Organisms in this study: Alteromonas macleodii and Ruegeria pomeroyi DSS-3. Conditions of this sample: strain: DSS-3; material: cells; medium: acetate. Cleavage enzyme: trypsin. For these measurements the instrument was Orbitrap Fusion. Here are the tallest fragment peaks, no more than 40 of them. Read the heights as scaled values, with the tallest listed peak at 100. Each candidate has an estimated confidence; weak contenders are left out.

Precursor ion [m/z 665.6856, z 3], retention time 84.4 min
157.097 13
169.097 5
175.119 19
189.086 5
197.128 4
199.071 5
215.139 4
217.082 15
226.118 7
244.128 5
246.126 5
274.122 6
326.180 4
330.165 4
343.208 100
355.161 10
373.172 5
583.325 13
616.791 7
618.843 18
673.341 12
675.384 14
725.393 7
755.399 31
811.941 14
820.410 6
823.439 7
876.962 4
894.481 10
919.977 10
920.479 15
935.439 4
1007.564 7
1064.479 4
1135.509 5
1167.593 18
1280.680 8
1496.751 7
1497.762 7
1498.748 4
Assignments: y1 (175.119) | y3 (343.208) | y7 (725.393) | y12^2 (583.325) | y13^2 (618.843) | y14^2 (675.384) | y15^2 (755.399) | y16^2 (811.941) | y18^2 (919.977) | b2 (157.097) | b3 (244.128) | b4 (373.172) | y3-NH3 (326.180) | b3-H2O (226.118) | b4-H2O (355.161) | PA internal (169.097) | SE-CO internal (189.086) | SE-H2O internal (199.071) | SE internal (217.082) | IC(cam)-CO internal (246.126) | IC(cam) internal (274.122) | SEI internal (330.165) | y18^2 13C (920.479)
Rank 1: GVSEIC(cam)LAGAVGRPAVDPAR
Match probability: 0.99
Next best: none
Mods: carbamidomethylation on C6 | Chemical formula: C84H143N27O27S | Theoretical neutral mass: 1994.0367 Da | Explained intensity: 74% | Cleavages seen: 10 of 19 | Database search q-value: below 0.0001 | From protein: Phosphatidate cytidylyltransferase (SPO1674, Q5LSU2) | Location: 58-77 | Species: Ruegeria pomeroyi | Residues whose order the peaks leave open: G1-V2, G9-R13, P14-D17, P18-A19
Probably co-isolated: VPAEDFPALC(cam)GR, charge 2, m/z 666.32; its peaks: b2 (197.128) | y6 (673.341) | y7 (820.410) | y8 (935.439) | y9 (1064.479)